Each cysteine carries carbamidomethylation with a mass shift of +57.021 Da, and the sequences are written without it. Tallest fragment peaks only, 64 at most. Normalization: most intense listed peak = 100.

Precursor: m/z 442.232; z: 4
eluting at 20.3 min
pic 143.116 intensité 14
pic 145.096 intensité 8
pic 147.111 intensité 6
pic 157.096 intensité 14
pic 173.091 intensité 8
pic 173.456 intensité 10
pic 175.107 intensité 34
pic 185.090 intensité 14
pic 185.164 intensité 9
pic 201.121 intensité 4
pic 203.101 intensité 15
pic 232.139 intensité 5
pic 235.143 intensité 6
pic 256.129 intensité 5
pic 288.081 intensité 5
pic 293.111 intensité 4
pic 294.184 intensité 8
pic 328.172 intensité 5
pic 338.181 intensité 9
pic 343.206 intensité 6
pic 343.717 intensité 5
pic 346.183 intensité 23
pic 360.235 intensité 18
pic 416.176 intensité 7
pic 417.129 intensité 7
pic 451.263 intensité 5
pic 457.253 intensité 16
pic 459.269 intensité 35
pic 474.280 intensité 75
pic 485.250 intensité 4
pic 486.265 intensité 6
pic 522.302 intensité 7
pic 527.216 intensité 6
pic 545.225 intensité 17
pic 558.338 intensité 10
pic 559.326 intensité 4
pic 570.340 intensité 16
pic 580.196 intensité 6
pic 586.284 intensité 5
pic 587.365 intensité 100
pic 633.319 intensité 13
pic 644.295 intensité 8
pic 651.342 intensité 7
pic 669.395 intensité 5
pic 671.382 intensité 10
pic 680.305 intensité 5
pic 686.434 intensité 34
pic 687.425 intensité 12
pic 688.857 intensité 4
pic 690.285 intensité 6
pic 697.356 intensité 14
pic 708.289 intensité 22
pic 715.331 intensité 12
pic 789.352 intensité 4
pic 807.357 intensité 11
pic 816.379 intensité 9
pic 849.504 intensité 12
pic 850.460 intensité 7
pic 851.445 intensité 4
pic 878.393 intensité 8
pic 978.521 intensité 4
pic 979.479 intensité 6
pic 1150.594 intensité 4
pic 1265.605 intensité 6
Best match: TTAVKDGDEYVLNGRK - 99%
PTMs: none; Molecular formula: C75H124N22O27; Explained intensity: 57%; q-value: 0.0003; From protein: Acyl-CoA dehydrogenase, C-terminal domain protein (acdA, D5REL3); Residues: 137-152; Precursor neutral mass: 1764.899 Da
Ions assigned: 147.11: y1 | 360.24: y3 | 474.28: y4 | 587.37: y5 | 294.18: y5^2 | 686.43: y6 | 343.72: y6^2 | 849.50: y7 | 978.52: y8 | 1150.59: y10 | 1265.61: y11 | 633.32: y11^2 | 697.36: y12^2 | 203.10: b2 | 343.21: y3-17 | 457.25: y4-17 | 570.34: y5-17 | 669.40: y6-17 | 688.86: y12-17^2 | 185.09: b2-18 | 256.13: b3-18 | 328.17: b7-18^2 | 175.11: a2 | 145.10: internal TA-28 | 173.09: internal TA | 288.08: internal DGD | 293.11: internal EY | 416.18: internal KDGD

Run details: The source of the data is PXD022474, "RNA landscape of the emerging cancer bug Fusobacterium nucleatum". Species of origin: Fusobacterium nucleatum subsp. nucleatum ATCC 23726. Sample details: strain: ATCC 23726. The sample was digested using trypsin. Instrument and fragmentation method: Orbitrap Fusion, HCD.